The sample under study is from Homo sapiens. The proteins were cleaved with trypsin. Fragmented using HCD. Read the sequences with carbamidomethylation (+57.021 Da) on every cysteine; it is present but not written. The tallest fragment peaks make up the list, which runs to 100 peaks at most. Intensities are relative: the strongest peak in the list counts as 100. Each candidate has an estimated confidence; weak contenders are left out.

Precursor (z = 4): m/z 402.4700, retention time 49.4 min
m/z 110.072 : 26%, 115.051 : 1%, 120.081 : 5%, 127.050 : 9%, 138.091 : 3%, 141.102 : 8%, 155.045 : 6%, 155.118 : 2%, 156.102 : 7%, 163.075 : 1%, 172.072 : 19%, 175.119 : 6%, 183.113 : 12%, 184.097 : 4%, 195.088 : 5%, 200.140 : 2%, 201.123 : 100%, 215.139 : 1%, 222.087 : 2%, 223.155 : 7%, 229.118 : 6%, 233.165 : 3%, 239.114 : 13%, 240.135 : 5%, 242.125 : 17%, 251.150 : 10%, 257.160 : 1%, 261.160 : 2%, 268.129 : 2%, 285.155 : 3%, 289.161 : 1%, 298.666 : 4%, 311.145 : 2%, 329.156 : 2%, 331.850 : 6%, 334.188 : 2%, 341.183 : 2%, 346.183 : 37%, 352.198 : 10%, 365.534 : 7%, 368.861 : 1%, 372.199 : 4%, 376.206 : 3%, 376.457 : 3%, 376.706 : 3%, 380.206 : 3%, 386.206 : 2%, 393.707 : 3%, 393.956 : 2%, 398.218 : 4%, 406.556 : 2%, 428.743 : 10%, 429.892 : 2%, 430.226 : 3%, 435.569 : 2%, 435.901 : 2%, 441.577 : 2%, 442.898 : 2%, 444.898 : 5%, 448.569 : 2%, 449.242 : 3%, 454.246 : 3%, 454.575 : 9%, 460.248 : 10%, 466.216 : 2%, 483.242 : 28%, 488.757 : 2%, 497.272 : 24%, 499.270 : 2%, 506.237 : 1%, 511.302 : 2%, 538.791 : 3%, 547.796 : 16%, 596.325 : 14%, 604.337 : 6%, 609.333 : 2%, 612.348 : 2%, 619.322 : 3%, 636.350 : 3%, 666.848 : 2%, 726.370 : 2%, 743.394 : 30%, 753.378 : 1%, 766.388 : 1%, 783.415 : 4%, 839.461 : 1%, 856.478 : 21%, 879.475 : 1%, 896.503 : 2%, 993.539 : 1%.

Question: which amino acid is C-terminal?
Residue: arginine (R).

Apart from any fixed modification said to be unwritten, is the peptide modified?
No modification to report.

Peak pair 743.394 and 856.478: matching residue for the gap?
The spacing comes out at 113.084. That corresponds to leucine or isoleucine (L/I), residue mass 113.084.

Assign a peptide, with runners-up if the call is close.
DLGNLTHLFLHGNR
P(correct): 90%

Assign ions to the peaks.
imm(H) 110.072, imm(F) 120.081, internal GN 172.072, y1 175.119, internal HG 195.088, a2 201.123, internal LT 215.139, internal HL-28 223.155, b2 229.118, internal LF-28 233.165, internal TH 239.114, y4^2 242.125, internal HL 251.150, internal LF 261.160, b3-18 268.129, internal LGN 285.155, y2 289.161, y5^2 298.666, y3-17 329.156, y8^3 331.850, internal LTH-18 334.188, y3 346.183, internal LTH 352.198, y9^3 365.534, y6^2 372.199, internal GNLT 386.206, internal HLF 398.218, y7^2 428.743, y12^3 460.248, y4-17 466.216, y4 483.242, y8-17^2 488.757, y8^2 497.272, internal HLFL 511.302, y9-18^2 538.791, y9^2 547.796, y5 596.325, y10^2 604.337, y6-17 726.370, y6 743.394, y7 856.478, y8 993.539

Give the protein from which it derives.
Reticulon-4 receptor (RTN4R, Q9BZR6), residues 176 to 189.

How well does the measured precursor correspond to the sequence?
Computed m/z 402.4667, giving +8.3 ppm error.

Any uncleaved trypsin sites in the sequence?
It has none.

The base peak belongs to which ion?
You are looking at a2 at m/z 201.123, which corresponds to the first 2 residues (DL), charge 1+, minus CO.